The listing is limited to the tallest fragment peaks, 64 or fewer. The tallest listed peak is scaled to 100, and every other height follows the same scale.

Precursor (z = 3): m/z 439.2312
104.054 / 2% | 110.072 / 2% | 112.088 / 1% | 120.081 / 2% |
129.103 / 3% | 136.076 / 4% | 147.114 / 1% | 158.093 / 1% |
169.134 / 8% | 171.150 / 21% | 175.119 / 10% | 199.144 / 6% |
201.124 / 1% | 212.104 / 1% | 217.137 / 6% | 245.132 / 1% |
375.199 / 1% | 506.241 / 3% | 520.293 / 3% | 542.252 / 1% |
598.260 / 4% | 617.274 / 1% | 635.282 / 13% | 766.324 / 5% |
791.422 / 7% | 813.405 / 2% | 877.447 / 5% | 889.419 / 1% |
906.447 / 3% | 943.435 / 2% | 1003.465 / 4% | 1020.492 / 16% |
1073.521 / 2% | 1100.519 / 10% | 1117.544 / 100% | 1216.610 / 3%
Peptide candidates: {"VVPNDRDITMR": 0.99}
Mods: none | Mass error: +0.3 ppm | Bond coverage: 7 of 10 | Observed mass: 1314.672 Da
Peak assignments: 104.054 immonium M, 112.088 immonium R-NH3, 158.093 y_1-NH3, 171.150 a_2, 175.119 y_1, 199.144 b_2, 212.104 internal PN, 520.293 y_4, 598.260 internal PNDRD, 791.422 y_6, 889.419 y_7-NH3, 906.447 y_7, 1003.465 y_8-NH3, 1020.492 y_8, 1100.519 y_9-NH3, 1117.544 y_9, 1216.610 y_10

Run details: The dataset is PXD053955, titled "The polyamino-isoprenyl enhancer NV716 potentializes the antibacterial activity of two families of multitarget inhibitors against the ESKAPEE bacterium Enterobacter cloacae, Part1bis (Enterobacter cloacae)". The biological material was derived from Enterobacter cloacae. Recorded for this sample: strain: ATCC 23355; material: cell lysate; extract: streptavidin enrichment of click-labelled proteins. Digestion was done with trypsin. What were the spectra measured on? Q Exactive Plus. Multiply charged fragments may be listed at their singly charged m/z, since the data were charge-deconvoluted.